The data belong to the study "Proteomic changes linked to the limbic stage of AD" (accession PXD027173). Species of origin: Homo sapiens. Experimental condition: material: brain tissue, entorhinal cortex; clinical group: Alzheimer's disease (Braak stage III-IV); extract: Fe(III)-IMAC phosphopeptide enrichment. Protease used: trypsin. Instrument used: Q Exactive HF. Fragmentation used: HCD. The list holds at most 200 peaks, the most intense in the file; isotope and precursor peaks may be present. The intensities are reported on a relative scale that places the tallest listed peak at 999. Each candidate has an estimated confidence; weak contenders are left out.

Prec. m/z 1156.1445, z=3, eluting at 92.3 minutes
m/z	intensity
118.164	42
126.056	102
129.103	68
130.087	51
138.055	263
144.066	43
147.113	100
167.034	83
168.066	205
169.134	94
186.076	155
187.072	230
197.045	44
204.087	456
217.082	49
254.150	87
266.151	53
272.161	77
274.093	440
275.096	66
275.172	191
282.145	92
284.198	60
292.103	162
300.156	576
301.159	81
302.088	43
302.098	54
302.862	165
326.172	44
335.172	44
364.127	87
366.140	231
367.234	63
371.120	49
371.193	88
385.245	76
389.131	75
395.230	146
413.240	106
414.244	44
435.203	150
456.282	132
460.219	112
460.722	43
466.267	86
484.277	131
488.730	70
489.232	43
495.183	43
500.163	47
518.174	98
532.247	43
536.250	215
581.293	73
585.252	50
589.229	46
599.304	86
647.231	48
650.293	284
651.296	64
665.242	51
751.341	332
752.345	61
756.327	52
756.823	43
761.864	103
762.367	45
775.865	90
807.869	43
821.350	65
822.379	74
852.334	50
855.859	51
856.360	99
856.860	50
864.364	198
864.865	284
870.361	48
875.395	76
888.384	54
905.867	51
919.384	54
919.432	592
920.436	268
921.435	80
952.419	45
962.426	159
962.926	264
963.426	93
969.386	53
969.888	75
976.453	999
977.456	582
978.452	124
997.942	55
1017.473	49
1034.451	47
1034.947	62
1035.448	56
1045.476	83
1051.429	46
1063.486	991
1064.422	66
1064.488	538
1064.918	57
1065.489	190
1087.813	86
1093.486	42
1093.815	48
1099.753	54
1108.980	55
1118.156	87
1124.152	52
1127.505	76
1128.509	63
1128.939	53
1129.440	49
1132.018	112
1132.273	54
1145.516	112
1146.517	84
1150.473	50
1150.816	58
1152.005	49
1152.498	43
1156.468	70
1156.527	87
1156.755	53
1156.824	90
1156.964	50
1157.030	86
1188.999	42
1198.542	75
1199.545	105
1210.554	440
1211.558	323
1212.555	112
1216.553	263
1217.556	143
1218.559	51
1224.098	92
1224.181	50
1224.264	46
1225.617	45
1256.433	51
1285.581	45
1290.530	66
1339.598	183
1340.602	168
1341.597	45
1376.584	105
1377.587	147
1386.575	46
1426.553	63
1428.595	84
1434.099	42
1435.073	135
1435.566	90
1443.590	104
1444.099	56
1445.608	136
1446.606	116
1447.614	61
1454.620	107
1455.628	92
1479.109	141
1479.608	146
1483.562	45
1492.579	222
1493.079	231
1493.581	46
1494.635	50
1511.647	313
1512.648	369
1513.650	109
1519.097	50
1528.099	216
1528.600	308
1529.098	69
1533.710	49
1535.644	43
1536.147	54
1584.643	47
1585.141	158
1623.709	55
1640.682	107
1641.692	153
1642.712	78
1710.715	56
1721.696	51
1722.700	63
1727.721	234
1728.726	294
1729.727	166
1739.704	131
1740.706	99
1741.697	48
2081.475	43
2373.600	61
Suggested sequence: EGILADC[+57.0215]EKEAC[+57.0215]S[+79.9663]PVSEGDEFSGPATNTC[+57.0215]GAK
Estimated confidence: 99%
Other contenders: -
PTMs: carbamidomethylation on C7, carbamidomethylation on C12, phosphorylation on S13 and carbamidomethylation on C29 | Molecular formula: C137H217N38O59PS3 | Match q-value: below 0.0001
Annotated peaks: y10 (976.453), y11 (1063.486), y9 (919.432), y10 13C (977.456), b3 (300.156), y11 13C (1064.488), y12 (1210.554), y15 13C (1512.648), y7 (751.341), y12 13C (1211.558), y15 (1511.647), y17 13C (1728.726), y17^2 13C (864.865), y6 (650.293), y9 13C (920.436), y19^2 13C (962.926), b11 (1216.553), y17 (1727.721), b2 (187.072), y5 (536.250), y17^2 (864.364), y3 (275.172), y11 13C2 (1065.489), y13 (1339.598), y13 13C (1340.602), y17 13C2 (1729.727), y19^2 (962.426), y16 13C (1641.692), y4 (435.203), b12 13C (1377.587), b4-18 (395.230), b11 13C (1217.556), b13-98 (1445.608), a5 (456.282), b5 (484.277), b15 (1739.704), y10 13C2 (978.452), b13-98 13C (1446.606), b10 (1145.516), y12 13C2 (1212.555), y9^2 (460.219), y15 13C2 (1513.650), y16 (1640.682), y14 (1454.620), b4 (413.240), b12 (1376.584), b11-18 13C (1199.545), y1 (147.113), b15 13C (1740.706), y19^2 13C2 (963.426), b3-18 (282.145), y14 13C (1455.628), internal S[+79.9663]PV (364.127), b5-18 (466.267), b6 (599.304), b10 13C (1146.517), y11-18 (1045.476), b3 13C (301.159), y9 13C2 (921.435), a3 (272.161), b10-18 (1127.505), a4 (385.245), b11-18 (1198.542), b17-17^2 (969.888), internal SEGD (389.131), y8 (822.379), b6-18 (581.293), y10^2 (488.730), y1-18 (129.103), b19^2 (1064.422), y6 13C (651.296), b10-18 13C (1128.509), b15-18 13C (1722.700), y7 13C (752.345), b13-98 13C2 (1447.614), internal GIL (284.198), precursor-17^3 13C (1150.816), b19^2 13C (1064.918), internal EGD (302.098), b8 (888.384), b17-18^2 (969.386), b20^2 (1128.939), y15^2 (756.327), y1-17 (130.087), b15-18 (1721.696), b11 13C2 (1218.559), precursor-17^3 (1150.473), internal PVSEGD (585.252), internal SE (217.082), b20^2 13C (1129.440), b15^2 (870.361), b15 13C2 (1741.697), y13 13C2 (1341.597), y27-17^2 (1483.562), b4 13C (414.244), y11^2 (532.247), y9^2 13C (460.722), y15^2 13C (756.823), y10^2 13C (489.232)